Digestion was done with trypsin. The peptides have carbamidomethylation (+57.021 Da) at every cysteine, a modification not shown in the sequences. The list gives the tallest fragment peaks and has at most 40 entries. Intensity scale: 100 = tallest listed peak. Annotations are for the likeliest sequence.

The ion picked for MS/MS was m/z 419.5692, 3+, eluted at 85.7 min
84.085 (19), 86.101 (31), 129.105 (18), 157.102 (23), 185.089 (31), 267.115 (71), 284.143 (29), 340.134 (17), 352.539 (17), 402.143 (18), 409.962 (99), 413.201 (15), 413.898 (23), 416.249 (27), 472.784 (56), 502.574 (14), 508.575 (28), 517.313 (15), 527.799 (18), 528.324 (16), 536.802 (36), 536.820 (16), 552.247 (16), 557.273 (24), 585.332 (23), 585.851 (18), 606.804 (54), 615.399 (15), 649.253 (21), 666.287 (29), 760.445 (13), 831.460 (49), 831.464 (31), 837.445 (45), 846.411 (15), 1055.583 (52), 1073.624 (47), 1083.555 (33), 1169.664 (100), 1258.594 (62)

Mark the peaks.
- y7, 760.445
- y8, 831.464
- y9^2+, 472.784
- y10^2+, 536.802
- y11, 1169.664
- y11^2+, 585.332
- b2, 185.089
- b8, 837.445
- y10-17, 1055.583
- y10-18^2+, 527.799
- precursor-17^3+, 413.898

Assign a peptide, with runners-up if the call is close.
SPQLASRPTATK (0.99)